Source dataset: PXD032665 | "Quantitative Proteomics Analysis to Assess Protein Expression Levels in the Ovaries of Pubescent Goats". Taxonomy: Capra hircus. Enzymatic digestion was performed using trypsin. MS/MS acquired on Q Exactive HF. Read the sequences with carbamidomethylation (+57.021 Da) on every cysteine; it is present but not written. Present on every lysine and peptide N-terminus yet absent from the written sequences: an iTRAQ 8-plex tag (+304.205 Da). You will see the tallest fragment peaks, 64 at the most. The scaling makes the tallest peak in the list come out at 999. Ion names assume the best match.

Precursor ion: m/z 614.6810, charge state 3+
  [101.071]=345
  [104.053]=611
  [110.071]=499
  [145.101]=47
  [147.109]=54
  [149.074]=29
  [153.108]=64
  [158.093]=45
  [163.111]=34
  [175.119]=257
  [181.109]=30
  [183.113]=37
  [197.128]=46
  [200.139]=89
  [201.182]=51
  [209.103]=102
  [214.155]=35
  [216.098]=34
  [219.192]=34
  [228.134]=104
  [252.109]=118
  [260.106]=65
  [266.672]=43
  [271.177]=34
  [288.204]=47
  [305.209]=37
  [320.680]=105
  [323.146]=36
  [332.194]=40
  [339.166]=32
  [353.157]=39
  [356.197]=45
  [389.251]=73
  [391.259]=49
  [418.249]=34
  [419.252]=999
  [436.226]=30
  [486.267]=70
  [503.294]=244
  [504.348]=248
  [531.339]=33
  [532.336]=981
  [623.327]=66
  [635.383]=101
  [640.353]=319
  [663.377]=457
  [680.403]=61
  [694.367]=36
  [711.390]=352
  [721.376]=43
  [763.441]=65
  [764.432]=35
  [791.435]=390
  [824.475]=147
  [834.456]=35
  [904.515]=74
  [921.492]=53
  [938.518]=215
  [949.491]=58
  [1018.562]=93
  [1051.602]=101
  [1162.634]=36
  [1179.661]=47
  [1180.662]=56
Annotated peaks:
imm(Q) 101.071
imm(M) 104.053
imm(H) 110.071
y(1)-17 158.093
y(1) 175.119
internal AH-28 181.109
internal LN-28 200.139
internal AH 209.103
internal NT 216.098
internal LN 228.134
internal HN 252.109
internal MQ 260.106
y(2)-17 271.177
y(2) 288.204
y(5)(2+) 320.680
internal AHN 323.146
internal HNT 353.157
y(6)(2+) 356.197
y(3) 389.251
a(1) 391.259
b(1) 419.252
y(4)-17 486.267
y(4) 503.294
a(2) 504.348
b(2) 532.336
y(5)-17 623.327
a(3) 635.383
y(5) 640.353
b(3) 663.377
y(6)-17 694.367
y(6) 711.390
a(4) 763.441
b(4) 791.435
y(7) 824.475
b(12)(2+) 834.456
b(5) 904.515
y(8)-17 921.492
y(8) 938.518
b(6) 1018.562
y(9) 1051.602
y(10)-17 1162.634
y(10) 1179.661
y(10)+i 1180.662
Candidate: NLMQLNLAHNTLR, probability 0.99
Elemental formula: C72[13C]7H136N25[15N]O22S | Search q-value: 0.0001 | Protein: Proline and arginine rich end leucine rich repeat protein (PRELP, A0A8C2R371) | Position in protein: 263-275 | Observed mass: 1841.021 Da | Residues the ladder does not order: none